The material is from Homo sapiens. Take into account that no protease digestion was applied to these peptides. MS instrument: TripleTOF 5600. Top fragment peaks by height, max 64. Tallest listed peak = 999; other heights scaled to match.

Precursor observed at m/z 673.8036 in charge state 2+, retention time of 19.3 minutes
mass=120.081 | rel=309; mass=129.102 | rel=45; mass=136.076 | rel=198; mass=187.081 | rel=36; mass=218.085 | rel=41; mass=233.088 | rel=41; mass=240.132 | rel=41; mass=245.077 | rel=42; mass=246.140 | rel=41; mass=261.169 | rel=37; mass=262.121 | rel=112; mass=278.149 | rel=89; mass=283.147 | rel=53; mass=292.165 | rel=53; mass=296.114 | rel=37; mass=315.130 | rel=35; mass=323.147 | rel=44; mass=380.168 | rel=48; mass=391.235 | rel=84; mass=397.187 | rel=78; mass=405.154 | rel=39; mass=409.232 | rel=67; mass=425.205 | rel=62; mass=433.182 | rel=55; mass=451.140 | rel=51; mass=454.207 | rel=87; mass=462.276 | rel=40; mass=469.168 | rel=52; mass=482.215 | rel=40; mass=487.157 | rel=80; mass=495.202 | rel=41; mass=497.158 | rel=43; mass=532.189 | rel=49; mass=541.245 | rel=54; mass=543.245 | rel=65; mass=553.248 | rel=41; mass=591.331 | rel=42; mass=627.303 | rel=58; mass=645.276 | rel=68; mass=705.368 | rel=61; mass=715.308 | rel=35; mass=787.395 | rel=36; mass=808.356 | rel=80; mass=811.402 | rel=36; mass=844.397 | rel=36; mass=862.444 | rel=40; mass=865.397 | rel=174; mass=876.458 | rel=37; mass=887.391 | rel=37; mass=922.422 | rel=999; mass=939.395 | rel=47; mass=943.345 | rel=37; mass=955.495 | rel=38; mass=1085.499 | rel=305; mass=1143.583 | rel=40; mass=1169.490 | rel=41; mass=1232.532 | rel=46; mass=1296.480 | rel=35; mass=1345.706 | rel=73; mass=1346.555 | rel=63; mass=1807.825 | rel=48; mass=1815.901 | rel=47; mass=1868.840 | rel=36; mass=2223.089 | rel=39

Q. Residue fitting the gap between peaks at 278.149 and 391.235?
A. Subtraction gives 113.086, which matches the residue mass of leucine or isoleucine (L/I) (113.084).

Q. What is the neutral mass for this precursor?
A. That works out to 1345.593 Da: (m/z − 1.00728) × 2.

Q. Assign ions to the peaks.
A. 278.15 = y2 +MK, 391.24 = y3 +L, 462.28 = y4 +A, 591.33 = y5 +E, 705.37 = y6 +N, 808.36 = y7 +C, 865.40 = y8 +G, 433.18 = y8++, 922.42 = y9 +G, 1085.50 = y10 +Y, 543.25 = y10++, 1232.53 = y11 +F, 645.28 = y12++ +G, 262.12 = b3 +GGF, 482.22 = b5 +YG, 129.10 = y1-H2O, 454.21 = a5, 315.13 = int. NEA, 120.08 = immonium F, 136.08 = immonium Y

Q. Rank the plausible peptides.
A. GGFYGGCNEALMK
Match confidence: very high

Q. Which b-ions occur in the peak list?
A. b3 and b5.

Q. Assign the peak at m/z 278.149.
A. The ion y2 gives the peak at m/z 278.149; it corresponds to the last 2 residues (MK), charge 1+.

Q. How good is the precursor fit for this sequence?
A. The m/z calculates to 673.7970, so the error is +9.8 ppm.